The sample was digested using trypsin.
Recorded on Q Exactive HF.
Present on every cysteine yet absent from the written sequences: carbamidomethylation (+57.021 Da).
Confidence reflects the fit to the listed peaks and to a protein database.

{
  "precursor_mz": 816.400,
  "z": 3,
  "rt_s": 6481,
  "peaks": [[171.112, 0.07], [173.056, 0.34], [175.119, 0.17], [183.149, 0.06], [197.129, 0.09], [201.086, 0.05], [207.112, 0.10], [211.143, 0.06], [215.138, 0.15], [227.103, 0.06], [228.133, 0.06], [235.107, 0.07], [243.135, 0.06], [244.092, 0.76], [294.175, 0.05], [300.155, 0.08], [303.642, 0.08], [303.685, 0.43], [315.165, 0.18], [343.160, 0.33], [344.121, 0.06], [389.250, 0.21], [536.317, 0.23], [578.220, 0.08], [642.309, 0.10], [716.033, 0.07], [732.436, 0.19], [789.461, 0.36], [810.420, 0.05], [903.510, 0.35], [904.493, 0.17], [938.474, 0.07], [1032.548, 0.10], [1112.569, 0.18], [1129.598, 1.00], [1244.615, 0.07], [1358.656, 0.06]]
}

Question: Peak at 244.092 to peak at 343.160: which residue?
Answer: Subtraction gives 99.068, which matches the residue mass of valine (V) (99.068).

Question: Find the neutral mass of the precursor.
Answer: The m/z less the proton mass (1.00728), all multiplied by 3, is 2446.178 Da.

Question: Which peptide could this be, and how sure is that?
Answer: DGAVVAEVSFNNDPENGPVFTLR 99%

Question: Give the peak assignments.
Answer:
175.119	y1
389.250	y3
536.317	y4
732.436	y6
789.461	y7
903.510	y8
1032.548	y9
1129.598	y10
1244.615	y11
1358.656	y12
173.056	b2
244.092	b3
343.160	b4
642.309	b7
1112.569	y10-NH3
315.165	a4
171.112	internal-AV
197.129	internal-PV
201.086	internal-AE
207.112	internal-SF-CO
215.138	internal-TL
227.103	internal-PE
228.133	internal-GAV
235.107	internal-SF
300.155	internal-VAE
344.121	internal-NND

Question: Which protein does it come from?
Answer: DUF1797 family protein (IGS65_005125, A0AAX1JZI2), residues 29 to 51.